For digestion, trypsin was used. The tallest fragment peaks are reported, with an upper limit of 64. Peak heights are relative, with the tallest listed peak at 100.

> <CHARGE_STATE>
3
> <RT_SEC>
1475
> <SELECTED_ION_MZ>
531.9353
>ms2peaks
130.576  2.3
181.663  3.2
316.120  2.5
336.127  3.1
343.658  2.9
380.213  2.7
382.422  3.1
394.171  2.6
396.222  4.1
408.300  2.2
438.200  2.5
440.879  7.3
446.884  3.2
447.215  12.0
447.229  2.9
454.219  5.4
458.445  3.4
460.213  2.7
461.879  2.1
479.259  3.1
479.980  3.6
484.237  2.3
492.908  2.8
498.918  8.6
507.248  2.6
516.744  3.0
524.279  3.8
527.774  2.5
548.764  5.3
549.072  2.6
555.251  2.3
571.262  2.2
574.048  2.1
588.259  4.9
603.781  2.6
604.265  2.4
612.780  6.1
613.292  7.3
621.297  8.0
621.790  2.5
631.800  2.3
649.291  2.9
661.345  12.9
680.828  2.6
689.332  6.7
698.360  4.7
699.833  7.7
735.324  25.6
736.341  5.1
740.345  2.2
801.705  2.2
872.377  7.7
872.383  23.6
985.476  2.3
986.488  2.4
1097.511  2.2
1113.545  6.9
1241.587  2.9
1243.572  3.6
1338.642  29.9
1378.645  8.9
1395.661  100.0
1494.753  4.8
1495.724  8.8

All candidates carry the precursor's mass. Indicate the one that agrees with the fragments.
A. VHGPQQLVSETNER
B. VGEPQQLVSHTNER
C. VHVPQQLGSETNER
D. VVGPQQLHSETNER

Candidate D, VVGPQQLHSETNER.

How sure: secure, 99%
Annotation:
y6: 735.324
y7: 872.383
y8: 985.476
y9: 1113.545
y10: 1241.587
y10++: 621.297
y11: 1338.642
y11+++: 446.884
y12: 1395.661
y13: 1494.753
y13+++: 498.918
y8-H2O++: 484.237
y9-NH3++: 548.764
y10-NH3++: 612.780
y12-NH3: 1378.645
y12-H2O++: 689.332